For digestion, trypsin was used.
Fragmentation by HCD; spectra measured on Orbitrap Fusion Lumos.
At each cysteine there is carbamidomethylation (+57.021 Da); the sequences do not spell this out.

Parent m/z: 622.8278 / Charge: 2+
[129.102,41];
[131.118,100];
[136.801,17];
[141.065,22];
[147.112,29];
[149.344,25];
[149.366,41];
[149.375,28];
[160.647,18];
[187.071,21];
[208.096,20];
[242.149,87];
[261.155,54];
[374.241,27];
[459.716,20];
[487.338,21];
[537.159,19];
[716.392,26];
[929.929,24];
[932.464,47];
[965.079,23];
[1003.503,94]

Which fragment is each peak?
y1 +K = 147.112 | y2 +N = 261.155 | y3 +L = 374.241 | y6 +NDL = 716.392 | y8 +SE = 932.464 | y9 +A = 1003.503 | b2 +LQ = 242.149 | y1-H2O = 129.102

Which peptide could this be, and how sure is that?
LQASENDLLNK (99%)

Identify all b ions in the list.
b2.